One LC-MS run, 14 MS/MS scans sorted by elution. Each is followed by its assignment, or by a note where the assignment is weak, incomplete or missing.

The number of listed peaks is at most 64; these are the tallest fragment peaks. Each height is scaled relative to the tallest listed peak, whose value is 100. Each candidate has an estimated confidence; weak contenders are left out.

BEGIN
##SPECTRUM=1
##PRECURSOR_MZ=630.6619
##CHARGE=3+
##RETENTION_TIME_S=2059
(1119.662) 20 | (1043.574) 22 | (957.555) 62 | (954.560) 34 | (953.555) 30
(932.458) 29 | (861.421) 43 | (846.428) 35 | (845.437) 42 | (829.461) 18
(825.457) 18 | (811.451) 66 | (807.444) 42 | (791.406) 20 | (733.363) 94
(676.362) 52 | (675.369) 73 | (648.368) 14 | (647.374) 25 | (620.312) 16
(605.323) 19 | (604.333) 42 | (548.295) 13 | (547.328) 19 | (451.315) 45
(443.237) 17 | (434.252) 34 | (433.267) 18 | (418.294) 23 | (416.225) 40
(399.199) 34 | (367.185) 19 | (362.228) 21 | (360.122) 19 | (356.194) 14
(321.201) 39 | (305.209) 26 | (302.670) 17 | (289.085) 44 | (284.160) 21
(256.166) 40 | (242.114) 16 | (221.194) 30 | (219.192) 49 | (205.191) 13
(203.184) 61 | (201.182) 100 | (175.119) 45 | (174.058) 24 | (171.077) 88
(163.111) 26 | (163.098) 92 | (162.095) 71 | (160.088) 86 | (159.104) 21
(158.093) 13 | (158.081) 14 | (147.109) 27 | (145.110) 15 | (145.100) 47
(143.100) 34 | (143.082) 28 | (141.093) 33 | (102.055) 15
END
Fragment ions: none
Call: none found
Neutral mass: 1888.964 Da

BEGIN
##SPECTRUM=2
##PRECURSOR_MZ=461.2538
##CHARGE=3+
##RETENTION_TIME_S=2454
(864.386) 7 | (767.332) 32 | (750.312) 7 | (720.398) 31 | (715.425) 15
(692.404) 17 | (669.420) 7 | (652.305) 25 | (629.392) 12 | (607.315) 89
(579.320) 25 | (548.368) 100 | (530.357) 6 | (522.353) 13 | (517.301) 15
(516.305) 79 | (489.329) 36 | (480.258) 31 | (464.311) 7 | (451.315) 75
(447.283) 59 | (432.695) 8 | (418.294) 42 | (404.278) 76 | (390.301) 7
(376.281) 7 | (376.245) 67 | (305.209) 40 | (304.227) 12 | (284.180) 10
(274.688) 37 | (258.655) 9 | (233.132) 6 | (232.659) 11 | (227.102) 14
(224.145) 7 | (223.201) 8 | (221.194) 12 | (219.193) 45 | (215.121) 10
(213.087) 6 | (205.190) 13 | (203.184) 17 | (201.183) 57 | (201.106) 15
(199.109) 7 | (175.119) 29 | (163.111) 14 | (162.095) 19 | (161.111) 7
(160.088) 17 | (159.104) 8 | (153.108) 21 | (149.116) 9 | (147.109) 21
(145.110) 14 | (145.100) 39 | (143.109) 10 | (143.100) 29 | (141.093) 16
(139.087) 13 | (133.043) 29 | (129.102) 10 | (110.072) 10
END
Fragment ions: none
Call: no peptide assigned
Neutral mass: 1380.740 Da

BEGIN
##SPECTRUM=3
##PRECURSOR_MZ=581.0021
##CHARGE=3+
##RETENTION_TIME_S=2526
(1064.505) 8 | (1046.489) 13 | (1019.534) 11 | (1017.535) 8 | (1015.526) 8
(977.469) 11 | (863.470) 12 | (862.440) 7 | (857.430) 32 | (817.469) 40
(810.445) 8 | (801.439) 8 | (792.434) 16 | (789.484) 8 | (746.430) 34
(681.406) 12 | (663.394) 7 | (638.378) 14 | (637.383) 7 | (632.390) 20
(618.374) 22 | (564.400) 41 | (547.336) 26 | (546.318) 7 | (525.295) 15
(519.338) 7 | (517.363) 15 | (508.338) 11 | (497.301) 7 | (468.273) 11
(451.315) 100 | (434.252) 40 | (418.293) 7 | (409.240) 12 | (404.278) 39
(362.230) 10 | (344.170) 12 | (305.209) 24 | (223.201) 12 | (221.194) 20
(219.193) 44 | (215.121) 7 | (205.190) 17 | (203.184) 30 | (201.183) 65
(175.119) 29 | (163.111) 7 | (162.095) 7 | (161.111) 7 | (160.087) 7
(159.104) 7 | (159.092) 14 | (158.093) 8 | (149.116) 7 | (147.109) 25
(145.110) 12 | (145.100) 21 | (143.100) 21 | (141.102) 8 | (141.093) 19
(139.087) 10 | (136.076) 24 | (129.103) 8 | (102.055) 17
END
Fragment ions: 451.315 (y1), 564.400 (y2), 434.252 (b1), 547.336 (b2), 305.209 (tag ion), 618.374 (b3), 102.055 (Imm-E), 1046.489 (b7-H2O), 977.469 (b6), 1064.505 (b7), 862.440 (b5), 519.338 (a2)
Call: [+304.2054]-ELAEDDSILK[+304.2054]
Match probability: 0.90
Error: +4.5 ppm
Intensity explained: 28%
Neutral mass: 1739.984 Da
Likely co-fragmented peptide: [+304.2054]-VLDNAIETEK[+304.2054] (3+), giving 517.363 (b2), 632.390 (b3), 681.406 (y3), 746.430 (b4), 810.445 (y4), 817.469 (b5)

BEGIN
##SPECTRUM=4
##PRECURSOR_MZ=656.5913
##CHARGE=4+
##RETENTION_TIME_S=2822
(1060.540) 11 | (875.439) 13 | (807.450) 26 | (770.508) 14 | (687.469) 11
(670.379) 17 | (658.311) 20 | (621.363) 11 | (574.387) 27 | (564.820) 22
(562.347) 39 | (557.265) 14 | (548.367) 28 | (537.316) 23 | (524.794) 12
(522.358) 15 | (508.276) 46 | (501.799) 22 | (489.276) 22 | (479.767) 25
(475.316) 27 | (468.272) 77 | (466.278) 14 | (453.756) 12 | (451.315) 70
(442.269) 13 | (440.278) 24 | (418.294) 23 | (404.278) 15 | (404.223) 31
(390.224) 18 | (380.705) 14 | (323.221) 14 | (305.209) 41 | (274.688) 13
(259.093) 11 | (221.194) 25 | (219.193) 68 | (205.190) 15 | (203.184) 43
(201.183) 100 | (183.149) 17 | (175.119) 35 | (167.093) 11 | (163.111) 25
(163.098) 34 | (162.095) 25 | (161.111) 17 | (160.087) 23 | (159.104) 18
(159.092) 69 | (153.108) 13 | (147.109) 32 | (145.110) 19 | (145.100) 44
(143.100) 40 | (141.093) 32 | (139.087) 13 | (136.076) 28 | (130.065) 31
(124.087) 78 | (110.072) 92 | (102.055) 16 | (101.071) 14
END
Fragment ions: none
Call: none found
Neutral mass: 2622.336 Da

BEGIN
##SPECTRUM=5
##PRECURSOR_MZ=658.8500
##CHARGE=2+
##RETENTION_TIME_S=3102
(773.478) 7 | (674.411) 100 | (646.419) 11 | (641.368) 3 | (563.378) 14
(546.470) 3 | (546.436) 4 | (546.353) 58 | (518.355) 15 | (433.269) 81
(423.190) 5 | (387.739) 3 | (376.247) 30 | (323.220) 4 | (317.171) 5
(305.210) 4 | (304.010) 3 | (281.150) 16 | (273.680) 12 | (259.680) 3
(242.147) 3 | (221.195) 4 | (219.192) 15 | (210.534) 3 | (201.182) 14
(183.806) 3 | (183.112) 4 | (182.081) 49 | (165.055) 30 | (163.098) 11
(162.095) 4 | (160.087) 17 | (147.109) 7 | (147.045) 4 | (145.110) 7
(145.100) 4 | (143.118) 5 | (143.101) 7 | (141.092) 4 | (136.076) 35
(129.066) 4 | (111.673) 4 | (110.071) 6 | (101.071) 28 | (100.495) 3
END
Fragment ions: none
Call: none found
Neutral mass: 1315.685 Da

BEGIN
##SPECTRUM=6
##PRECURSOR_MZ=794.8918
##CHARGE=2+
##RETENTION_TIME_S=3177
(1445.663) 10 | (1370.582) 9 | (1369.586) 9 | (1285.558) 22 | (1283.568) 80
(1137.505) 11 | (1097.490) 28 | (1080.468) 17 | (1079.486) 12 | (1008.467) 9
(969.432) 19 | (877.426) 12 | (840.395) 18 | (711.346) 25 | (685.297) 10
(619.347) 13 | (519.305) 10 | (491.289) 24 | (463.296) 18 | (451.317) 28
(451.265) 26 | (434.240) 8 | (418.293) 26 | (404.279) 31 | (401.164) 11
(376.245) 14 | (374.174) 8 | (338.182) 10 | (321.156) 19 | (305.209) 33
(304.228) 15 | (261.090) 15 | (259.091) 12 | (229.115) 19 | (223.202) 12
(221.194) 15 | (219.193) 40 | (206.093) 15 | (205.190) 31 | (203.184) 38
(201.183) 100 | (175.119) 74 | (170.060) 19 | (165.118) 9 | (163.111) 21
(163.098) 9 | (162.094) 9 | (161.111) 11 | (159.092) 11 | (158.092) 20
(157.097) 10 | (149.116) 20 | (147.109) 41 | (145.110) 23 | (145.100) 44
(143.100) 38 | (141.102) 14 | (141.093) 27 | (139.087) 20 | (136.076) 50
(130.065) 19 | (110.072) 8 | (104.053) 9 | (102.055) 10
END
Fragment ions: none
Call: unknown
Neutral mass: 1587.769 Da
Several fragments fit a peptide of similar m/z: [+304.2054]-WQEEMELYR (2+), giving 175.119 (y1), 338.182 (y2), 451.265 (y3), 619.347 (b2), 711.346 (y5), 840.395 (y6), 969.432 (y7), 1097.490 (y8)

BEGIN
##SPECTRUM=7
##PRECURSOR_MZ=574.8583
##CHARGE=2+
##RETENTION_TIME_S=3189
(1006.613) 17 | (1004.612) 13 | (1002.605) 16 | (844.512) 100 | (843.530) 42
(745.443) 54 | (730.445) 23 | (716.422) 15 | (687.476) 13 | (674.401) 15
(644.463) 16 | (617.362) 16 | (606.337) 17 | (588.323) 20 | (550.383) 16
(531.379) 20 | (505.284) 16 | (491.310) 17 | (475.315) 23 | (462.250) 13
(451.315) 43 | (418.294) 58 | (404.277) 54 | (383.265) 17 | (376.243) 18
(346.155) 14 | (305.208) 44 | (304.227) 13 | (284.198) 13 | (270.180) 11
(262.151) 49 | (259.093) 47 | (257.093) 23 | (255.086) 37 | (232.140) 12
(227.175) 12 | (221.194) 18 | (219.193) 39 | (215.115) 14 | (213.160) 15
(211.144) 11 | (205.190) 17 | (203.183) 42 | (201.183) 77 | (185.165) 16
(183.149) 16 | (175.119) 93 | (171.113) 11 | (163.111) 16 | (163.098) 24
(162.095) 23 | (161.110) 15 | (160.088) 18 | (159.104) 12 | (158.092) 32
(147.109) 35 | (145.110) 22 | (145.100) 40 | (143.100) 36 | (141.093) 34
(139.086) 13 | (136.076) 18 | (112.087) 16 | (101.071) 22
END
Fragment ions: 175.119 (y1), 404.277 (b1), 745.443 (y7), 158.092 (y1-NH3), 475.315 (b2), 112.087 (Imm-R-NH3), 674.401 (y6), 346.155 (y3-NH3), 215.115 (y2-NH3), 462.250 (y4), 687.476 (b4), 232.140 (y2)
Call: [+304.2054]-VAVLVMGR
Match probability: 0.98
Error: -2.9 ppm
Intensity explained: 21%
Neutral mass: 1147.702 Da

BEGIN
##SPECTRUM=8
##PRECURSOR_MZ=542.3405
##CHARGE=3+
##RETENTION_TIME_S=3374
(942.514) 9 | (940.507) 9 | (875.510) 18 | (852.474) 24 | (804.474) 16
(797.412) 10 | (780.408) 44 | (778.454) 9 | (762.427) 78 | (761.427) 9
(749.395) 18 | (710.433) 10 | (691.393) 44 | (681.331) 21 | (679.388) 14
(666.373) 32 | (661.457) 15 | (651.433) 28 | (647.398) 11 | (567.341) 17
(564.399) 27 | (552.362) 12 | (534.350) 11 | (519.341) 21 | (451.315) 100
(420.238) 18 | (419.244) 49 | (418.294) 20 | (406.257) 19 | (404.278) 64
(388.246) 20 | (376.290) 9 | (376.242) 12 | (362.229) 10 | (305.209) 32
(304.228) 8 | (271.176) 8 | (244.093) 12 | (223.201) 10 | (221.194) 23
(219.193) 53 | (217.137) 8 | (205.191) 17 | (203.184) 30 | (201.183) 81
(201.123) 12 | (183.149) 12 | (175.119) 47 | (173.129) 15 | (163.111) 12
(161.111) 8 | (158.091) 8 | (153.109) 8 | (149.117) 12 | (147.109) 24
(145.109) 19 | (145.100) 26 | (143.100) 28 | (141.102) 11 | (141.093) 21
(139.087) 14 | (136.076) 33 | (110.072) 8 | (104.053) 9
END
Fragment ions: 451.315 (y1), 762.427 (b4), 305.209 (tag ion), 651.433 (y3), 564.399 (y2), 519.341 (b2), 406.257 (b1), 875.510 (b5), 647.398 (b3)
Call: [+304.2054]-TIQDLVSLK[+304.2054]
Match probability: 0.98
Error: -1.5 ppm
Intensity explained: 23%
Neutral mass: 1624.000 Da

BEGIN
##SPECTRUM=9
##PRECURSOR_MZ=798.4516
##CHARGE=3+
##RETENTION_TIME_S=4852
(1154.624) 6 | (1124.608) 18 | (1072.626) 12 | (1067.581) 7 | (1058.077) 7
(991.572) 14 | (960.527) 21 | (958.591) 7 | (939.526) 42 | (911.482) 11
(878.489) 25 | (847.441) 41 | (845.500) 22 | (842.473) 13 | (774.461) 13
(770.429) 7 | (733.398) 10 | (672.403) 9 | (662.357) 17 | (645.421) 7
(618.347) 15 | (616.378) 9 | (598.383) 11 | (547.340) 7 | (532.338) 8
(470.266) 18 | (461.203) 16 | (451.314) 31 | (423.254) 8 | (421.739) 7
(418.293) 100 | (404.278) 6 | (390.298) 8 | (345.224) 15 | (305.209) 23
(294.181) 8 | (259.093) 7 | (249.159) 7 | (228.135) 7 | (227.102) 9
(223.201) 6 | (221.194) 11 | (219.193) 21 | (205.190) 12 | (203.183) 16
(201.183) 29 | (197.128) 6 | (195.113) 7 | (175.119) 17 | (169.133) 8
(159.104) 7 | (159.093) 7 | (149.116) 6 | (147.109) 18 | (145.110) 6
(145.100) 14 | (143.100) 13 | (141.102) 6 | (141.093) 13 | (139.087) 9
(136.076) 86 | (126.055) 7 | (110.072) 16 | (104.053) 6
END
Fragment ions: none
Call: unidentified
Neutral mass: 2392.333 Da

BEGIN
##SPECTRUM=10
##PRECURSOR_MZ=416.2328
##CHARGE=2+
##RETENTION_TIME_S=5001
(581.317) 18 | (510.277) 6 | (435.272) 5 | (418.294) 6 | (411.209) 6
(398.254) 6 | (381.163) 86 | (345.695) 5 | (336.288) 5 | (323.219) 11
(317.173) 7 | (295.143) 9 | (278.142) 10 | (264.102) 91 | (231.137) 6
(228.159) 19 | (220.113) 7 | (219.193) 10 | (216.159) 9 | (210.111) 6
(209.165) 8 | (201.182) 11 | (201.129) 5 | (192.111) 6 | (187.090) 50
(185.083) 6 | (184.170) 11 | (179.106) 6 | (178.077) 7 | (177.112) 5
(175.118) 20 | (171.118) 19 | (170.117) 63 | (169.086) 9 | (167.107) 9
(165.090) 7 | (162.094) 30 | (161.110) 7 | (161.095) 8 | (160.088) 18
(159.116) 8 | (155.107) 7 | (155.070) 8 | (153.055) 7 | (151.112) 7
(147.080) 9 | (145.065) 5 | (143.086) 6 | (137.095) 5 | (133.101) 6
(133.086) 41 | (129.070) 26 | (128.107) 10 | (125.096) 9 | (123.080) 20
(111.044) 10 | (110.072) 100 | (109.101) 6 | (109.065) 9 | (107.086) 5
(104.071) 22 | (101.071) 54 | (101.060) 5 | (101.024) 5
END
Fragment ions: none
Call: unassigned
Neutral mass: 830.451 Da

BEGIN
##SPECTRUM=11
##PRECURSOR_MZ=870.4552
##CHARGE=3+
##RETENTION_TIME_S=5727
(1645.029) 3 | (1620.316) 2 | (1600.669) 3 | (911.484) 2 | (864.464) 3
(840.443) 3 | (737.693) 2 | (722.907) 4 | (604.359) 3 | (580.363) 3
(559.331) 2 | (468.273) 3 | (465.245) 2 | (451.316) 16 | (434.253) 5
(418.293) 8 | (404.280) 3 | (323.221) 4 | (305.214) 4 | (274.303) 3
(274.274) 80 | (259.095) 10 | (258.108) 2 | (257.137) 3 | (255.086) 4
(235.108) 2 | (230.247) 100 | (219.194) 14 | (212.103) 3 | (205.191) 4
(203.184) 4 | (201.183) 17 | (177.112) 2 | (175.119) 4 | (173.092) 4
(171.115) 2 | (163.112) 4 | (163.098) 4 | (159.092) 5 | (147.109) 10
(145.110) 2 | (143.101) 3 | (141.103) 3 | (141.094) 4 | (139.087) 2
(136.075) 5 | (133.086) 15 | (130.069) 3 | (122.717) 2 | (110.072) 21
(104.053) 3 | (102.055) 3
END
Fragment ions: none
Call: none found
Neutral mass: 2608.344 Da

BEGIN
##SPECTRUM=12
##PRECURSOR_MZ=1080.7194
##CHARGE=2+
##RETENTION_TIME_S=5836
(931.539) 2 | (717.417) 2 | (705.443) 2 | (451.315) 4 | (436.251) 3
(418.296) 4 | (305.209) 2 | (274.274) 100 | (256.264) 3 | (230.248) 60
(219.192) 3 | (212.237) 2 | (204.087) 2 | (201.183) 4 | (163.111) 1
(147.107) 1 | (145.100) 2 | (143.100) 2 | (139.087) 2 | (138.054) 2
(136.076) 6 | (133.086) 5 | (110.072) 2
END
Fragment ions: none
Call: no confident match
Neutral mass: 2159.424 Da

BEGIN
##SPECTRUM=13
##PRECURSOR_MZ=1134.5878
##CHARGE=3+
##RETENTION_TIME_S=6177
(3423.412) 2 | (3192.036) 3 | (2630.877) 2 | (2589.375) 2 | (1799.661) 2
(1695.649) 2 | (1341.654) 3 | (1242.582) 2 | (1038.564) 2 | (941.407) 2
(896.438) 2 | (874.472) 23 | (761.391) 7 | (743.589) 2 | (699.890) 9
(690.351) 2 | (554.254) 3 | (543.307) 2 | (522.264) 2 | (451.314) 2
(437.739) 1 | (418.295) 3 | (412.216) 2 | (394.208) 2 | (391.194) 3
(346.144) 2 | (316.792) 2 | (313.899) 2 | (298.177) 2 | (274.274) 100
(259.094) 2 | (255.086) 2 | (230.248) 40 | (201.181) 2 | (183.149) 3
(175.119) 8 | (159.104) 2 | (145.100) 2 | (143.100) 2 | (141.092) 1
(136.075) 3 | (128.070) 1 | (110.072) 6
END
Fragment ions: 874.472 (b6), 175.119 (y1), 761.391 (b5), 554.254 (y4), 136.075 (Imm-Y), 391.194 (y3), 1341.654 (y12), 1242.582 (y11), 522.264 (b2), 690.351 (b4), 412.216 (int(PLSN)), 896.438 (y7), 298.177 (int(PLS)), 2589.375 (b23-H2O)
Call: [+304.2054]-GC[+57.0215]PAALPLSNLYETLGVVGSTTTQLYTDR
Match probability: 0.90
Error: -2.2 ppm
Intensity explained: 24%
Neutral mass: 3400.742 Da

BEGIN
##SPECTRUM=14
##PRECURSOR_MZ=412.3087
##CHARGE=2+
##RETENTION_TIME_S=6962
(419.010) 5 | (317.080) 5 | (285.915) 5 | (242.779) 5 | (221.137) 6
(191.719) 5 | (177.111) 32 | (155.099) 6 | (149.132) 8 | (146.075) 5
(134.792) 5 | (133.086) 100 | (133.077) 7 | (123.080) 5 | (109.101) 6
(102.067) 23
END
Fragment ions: none
Call: no peptide assigned
Neutral mass: 822.603 Da

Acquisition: In terms of species, the sample is from Homo sapiens. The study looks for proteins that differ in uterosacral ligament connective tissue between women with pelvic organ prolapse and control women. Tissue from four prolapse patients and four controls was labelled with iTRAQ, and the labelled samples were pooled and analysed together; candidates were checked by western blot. Conditions of this sample: material: uterosacral ligament connective tissue. Enzyme: trypsin. Analysis was carried out on Q Exactive.